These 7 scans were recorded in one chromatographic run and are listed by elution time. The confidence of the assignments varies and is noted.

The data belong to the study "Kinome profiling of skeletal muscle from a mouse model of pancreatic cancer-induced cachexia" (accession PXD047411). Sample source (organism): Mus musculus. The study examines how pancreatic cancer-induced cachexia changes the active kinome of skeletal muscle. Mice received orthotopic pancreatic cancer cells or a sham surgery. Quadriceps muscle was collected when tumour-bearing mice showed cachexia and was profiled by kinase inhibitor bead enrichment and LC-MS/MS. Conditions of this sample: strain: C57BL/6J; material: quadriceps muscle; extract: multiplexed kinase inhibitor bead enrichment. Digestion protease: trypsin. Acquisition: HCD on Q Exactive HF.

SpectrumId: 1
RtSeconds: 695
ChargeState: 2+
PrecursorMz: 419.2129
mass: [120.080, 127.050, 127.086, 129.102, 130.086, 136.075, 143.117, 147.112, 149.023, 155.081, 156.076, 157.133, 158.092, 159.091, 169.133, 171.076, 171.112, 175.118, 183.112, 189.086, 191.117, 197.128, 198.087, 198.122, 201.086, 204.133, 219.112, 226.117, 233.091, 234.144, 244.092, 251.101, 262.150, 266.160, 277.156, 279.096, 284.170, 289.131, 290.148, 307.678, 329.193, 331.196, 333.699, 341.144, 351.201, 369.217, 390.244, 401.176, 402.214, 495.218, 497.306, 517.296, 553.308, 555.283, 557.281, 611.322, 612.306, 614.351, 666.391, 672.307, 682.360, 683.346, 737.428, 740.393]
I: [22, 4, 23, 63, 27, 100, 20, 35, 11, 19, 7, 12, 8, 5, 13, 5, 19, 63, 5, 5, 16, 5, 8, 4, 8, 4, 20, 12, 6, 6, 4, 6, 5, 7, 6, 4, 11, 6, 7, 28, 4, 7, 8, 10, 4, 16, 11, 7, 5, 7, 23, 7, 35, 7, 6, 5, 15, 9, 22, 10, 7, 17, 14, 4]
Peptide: GAPGEPGPR 25%
Identified fragments: [(175.118, "y1"), (612.306, "y6"), (226.117, "b3"), (158.092, "y1-17"), (555.283, "y5"), (198.122, "a3"), (329.193, "y3")]

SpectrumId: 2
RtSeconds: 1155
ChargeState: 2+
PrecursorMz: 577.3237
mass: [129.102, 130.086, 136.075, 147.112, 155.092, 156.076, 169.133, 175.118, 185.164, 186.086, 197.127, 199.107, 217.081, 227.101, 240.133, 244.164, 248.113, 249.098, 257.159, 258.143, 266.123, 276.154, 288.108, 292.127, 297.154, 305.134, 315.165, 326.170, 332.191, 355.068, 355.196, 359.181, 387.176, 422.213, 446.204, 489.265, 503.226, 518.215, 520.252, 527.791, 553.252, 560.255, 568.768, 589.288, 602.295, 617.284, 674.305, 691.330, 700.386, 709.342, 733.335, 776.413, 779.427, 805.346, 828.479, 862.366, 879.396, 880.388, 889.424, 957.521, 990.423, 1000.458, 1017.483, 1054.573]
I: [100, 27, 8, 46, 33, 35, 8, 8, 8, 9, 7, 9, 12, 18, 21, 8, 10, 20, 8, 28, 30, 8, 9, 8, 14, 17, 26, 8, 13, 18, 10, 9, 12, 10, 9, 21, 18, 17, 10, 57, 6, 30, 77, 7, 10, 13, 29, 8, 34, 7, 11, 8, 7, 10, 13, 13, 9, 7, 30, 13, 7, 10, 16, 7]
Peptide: VPEKPEVVEK 99%
Identified fragments: [(129.102, "y1-18"), (527.791, "y9^2"), (147.112, "y1"), (700.386, "y6"), (258.143, "y2-18"), (130.086, "y1-17"), (828.479, "y7"), (957.521, "y8"), (355.196, "internal-PEK"), (326.170, "b3"), (169.133, "a2"), (276.154, "y2"), (197.127, "b2"), (1054.573, "y9"), (779.427, "b7")]

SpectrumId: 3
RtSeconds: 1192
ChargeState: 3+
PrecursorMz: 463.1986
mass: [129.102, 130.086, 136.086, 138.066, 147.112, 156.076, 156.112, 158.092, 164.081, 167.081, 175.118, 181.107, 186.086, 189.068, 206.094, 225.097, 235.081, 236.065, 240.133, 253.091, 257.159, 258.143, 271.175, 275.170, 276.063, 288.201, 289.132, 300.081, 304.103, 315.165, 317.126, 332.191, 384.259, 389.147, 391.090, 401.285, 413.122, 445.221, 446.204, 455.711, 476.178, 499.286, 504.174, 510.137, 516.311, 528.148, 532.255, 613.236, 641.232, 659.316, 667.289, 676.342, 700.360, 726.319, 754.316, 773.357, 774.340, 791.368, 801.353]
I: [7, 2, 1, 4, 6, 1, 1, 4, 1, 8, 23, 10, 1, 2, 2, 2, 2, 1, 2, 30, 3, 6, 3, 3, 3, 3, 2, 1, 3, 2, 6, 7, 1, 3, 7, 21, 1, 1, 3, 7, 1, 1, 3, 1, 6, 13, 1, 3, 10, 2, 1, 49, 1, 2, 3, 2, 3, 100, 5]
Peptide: EMANM[Oxidation]KEDFEK 50% or EM[Oxidation]ANMKEDFEK 10%
Identified fragments (best match): [(129.102, "y1-18"), (147.112, "y1"), (258.143, "y2-18"), (130.086, "y1-17"), (667.289, "y5")]

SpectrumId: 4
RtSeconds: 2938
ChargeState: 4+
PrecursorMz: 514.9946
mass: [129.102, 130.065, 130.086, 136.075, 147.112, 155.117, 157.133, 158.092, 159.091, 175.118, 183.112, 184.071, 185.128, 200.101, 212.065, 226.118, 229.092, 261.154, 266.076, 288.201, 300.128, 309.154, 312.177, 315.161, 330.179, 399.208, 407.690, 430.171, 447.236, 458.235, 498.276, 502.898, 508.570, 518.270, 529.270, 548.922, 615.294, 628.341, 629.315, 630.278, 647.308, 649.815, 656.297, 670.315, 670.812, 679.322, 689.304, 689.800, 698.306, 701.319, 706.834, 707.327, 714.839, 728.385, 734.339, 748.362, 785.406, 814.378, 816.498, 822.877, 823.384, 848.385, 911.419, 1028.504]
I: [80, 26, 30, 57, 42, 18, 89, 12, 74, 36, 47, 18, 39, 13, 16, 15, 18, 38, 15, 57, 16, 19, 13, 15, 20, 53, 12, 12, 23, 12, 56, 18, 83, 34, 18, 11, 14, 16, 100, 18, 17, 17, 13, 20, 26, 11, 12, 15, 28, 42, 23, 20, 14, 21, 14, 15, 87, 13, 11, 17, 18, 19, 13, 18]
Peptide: NNAITMNHHLYTEAWNK 99%
Identified fragments: [(129.102, "y1-18"), (159.091, "imm. W"), (136.075, "imm. Y"), (147.112, "y1"), (261.154, "y2"), (518.270, "y4"), (130.086, "y1-17"), (447.236, "y3"), (706.834, "y11^2"), (823.384, "y13^2 13C"), (229.092, "b2"), (630.278, "y5-17"), (647.308, "y5"), (649.815, "y10^2"), (822.877, "y13^2"), (300.128, "b3"), (212.065, "b2-17"), (748.362, "y6"), (911.419, "y7"), (548.922, "y13^3")]
Looks chimeric with: LAQSNGWGVMVSHR, 3+, precursor 514.59. Ions: y1 175.118, b2 185.128, y2 312.177, y3 399.208, y4 498.276, y5 629.315, y6 728.385, y7 785.406, b8 814.378, y9 1028.504

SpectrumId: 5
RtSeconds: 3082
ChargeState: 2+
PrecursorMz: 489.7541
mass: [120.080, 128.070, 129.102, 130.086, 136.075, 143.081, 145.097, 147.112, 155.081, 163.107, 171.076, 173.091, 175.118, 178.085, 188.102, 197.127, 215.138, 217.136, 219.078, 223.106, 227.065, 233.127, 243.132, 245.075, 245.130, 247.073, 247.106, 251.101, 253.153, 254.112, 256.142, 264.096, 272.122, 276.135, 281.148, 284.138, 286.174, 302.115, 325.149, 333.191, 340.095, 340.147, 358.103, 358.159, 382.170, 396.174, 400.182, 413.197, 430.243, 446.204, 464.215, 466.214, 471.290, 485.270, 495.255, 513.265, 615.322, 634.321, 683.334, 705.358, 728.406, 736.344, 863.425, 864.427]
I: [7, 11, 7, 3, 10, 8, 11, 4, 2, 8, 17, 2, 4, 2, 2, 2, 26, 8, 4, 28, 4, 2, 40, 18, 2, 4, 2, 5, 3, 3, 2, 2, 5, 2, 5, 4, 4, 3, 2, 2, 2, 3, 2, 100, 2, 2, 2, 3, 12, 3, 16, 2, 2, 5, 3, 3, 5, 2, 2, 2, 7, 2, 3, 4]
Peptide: SYLGQPWK 70%
Identified fragments: [(223.106, "a2"), (430.243, "y3"), (136.075, "imm. Y"), (728.406, "y6"), (129.102, "y1-18"), (251.101, "b2"), (615.322, "y5"), (147.112, "y1"), (130.086, "y1-17"), (333.191, "y2")]

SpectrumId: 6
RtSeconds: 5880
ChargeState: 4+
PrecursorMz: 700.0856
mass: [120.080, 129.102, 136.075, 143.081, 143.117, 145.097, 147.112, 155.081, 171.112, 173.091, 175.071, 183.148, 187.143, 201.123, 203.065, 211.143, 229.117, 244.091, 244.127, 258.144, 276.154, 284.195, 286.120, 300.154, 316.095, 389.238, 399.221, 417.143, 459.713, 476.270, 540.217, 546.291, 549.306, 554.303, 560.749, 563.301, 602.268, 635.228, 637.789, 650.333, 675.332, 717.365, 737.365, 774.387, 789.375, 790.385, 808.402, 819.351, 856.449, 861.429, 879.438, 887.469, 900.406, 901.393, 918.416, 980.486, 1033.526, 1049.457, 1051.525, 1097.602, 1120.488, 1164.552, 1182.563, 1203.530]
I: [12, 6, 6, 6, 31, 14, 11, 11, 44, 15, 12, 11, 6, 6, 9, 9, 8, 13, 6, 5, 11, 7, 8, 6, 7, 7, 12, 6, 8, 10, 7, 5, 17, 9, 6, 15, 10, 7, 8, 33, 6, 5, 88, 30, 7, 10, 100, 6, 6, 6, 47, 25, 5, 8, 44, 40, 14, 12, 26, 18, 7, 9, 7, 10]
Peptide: DSMTISWHEPLSDGGSPILGYHIER 90%
Identified fragments: [(980.486, "y18-17^2"), (774.387, "y6"), (887.469, "y7"), (1097.602, "y9"), (549.306, "y9^2"), (175.071, "a2"), (203.065, "b2"), (554.303, "y4"), (316.095, "b3-18"), (417.143, "b4-18"), (136.075, "imm. Y"), (717.365, "y5")]

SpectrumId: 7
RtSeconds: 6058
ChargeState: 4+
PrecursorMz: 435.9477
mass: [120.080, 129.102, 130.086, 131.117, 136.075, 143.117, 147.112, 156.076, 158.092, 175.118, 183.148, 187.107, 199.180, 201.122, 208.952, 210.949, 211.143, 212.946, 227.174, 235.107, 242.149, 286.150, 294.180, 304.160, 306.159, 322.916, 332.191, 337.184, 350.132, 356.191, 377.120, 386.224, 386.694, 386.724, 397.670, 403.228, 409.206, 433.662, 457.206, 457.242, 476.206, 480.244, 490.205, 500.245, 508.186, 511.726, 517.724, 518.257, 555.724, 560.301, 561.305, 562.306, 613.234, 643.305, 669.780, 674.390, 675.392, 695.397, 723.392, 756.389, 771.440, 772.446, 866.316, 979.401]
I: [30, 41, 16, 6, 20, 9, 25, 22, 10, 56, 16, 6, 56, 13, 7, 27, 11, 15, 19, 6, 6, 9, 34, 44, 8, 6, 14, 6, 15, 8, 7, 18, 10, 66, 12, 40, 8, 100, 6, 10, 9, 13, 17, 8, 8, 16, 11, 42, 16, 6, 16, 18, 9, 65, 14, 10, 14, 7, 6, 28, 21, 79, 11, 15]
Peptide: no confident match